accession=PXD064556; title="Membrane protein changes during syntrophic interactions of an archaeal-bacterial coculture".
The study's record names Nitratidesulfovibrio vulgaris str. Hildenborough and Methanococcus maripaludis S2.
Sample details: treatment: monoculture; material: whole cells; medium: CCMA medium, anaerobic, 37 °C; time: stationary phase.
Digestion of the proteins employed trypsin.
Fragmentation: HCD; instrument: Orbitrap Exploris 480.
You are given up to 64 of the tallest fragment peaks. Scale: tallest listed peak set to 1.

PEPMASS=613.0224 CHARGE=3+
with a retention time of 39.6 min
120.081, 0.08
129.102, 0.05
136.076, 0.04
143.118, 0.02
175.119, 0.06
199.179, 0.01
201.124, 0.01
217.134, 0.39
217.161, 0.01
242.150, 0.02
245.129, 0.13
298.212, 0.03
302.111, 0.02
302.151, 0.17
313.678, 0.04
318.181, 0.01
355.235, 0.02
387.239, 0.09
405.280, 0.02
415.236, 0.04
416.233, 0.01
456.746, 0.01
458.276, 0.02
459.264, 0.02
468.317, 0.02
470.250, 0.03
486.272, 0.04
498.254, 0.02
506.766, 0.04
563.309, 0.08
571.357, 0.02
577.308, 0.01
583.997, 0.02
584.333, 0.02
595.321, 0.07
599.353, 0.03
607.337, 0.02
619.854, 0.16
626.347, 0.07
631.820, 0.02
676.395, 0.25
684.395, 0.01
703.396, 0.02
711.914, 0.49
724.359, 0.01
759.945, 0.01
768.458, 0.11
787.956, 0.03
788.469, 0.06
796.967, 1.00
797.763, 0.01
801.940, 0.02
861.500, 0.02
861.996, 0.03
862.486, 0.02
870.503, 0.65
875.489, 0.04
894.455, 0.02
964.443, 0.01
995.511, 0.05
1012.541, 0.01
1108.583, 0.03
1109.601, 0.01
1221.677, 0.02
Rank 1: PFGLALLITGIDRHSAR
Reliability: near certain
Alternatives: none found
Mods: none
Formula: C83H137N25O22
Monoisotopic mass: 1836.0370 Da
Precursor error: +4.6 ppm
Cleavages seen: 11 of 16
Protein's organism: Methanococcus maripaludis
Neutral mass: 1836.045 Da
Peaks accounted for: F immonium 120.081; y1 175.119; a2 217.134; int(GLA) 242.150; b2 245.129; int(LAL) 298.212; b3 302.151; y5²⁺ 313.678; int(FGL) 318.181; int(GLAL) 355.235; a4 387.239; b4 415.236; a5 458.276; y4 470.250; b5 486.272; y9-NH3²⁺ 498.254; y9²⁺ 506.766; y10²⁺ 563.309; a6 571.357; b6 599.353; p-NH3³⁺ 607.337; y11²⁺ 619.854; y5 626.347; y12²⁺ 676.395; y13-NH3²⁺ 703.396; y13²⁺ 711.914; y6-NH3 724.359; y14-NH3²⁺ 759.945; y14²⁺ 768.458; y15-H2O²⁺ 787.956; y15²⁺ 796.967; y16-H2O²⁺ 861.500; y16-NH3²⁺ 861.996; y16²⁺ 870.503; y8-NH3 894.455; y9-NH3 995.511; y9 1012.541; y10-NH3 1108.583; y11-NH3 1221.677